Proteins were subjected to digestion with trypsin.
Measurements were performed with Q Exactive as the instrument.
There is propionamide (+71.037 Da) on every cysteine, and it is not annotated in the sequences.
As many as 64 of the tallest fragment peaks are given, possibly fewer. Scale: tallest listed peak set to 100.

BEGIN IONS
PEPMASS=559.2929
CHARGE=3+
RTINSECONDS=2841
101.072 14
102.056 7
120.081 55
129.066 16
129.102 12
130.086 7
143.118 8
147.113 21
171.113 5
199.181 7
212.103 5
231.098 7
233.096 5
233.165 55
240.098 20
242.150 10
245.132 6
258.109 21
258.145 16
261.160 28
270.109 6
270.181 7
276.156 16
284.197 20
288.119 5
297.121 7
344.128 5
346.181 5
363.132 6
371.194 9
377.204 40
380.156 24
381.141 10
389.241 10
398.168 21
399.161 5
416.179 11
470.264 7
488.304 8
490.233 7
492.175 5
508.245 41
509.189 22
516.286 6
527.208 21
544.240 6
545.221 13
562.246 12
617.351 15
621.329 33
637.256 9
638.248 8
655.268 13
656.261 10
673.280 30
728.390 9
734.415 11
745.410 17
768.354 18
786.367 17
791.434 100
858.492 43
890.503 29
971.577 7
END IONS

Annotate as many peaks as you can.
* 101.072 = imm Q
* 102.056 = a1
* 129.102 = y1-H2O
* 130.086 = y1-NH3
* 143.118 = internal GL-CO
* 147.113 = y1
* 171.113 = internal GL
* 231.098 = internal TE
* 233.096 = internal MT
* 240.098 = b2-H2O
* 242.150 = internal QL
* 245.132 = internal IM
* 258.109 = b2
* 258.145 = y2-H2O
* 270.109 = internal GTE-H2O
* 270.181 = internal LVG
* 276.156 = y2
* 284.197 = internal GLI
* 288.119 = internal GTE
* 297.121 = b3-H2O
* 346.181 = internal IMT
* 371.194 = internal EQL
* 377.204 = y3
* 398.168 = b4-H2O
* 416.179 = b4
* 470.264 = internal EQLV
* 490.233 = y4-H2O
* 508.245 = y4
* 527.208 = b5-H2O
* 545.221 = b5
* 621.329 = y5
* 655.268 = b6-H2O
* 673.280 = b6
* 734.415 = y6
* 768.354 = b7-H2O
* 786.367 = b7
* 791.434 = y7
* 890.503 = y8

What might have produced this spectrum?
EQGTEQLVGLIMTEK (prob. 0.99)
Probable co-eluting peptide: FLLQEVLEK, 2+, precursor 559.83. Ions: b2 261.160, y3 389.241, y5 617.351, y6 745.410, y7 858.492, y8 971.577